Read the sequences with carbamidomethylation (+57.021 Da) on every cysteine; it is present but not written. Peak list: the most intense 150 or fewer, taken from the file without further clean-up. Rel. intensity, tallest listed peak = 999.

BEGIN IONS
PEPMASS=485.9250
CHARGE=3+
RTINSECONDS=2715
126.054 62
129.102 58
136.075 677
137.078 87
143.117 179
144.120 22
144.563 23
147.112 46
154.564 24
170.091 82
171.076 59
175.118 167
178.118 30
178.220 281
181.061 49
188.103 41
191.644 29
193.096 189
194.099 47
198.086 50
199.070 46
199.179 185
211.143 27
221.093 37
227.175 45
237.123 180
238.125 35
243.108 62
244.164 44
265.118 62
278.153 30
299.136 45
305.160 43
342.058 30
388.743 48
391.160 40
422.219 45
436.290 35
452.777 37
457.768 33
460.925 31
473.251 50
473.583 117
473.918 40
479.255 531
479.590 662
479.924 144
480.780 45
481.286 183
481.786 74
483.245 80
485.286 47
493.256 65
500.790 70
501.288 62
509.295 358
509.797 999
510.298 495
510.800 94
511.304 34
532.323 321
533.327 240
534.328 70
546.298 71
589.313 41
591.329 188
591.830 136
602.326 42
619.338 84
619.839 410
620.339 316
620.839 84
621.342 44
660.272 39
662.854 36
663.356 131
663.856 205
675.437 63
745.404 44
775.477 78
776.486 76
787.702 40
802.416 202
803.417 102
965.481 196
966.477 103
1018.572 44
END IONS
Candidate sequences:
1) ILTYYGAQK(+114.04)ER | 99%
PTMs: a diglycine remnant of ubiquitin on K9 | Matched intensity: 18% | Bond coverage: 6 of 10 | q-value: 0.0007 | Source protein: Helicase SRCAP (SRCAP, Q6ZRS2) | Protein positions: 695-705 | Residues whose order the peaks leave open: T3-Y4, A7-Q8, K9-E10
Peak assignments:
136.075 immonium Y
802.416 y6
965.481 y7
199.179 a2
175.118 y1
966.477 y7 isotope
803.417 y6 isotope
137.078 immonium Y isotope
483.245 y7^2
546.298 y3
227.175 b2
745.404 y5

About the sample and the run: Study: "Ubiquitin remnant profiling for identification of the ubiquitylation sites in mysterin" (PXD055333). Sample source (organism): Homo sapiens. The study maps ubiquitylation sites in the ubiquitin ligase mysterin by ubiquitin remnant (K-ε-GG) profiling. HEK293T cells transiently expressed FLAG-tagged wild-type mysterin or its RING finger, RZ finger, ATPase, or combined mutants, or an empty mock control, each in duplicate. Conditions of this sample: strain: HEK293T; material: cells; genotype: mysterin RING finger mutant (H4014N) overexpression; extract: K-ε-GG ubiquitin remnant peptide enrichment. Proteins were subjected to digestion with trypsin. Mass spectrometer: Orbitrap Fusion Lumos. Fragmentation method: HCD.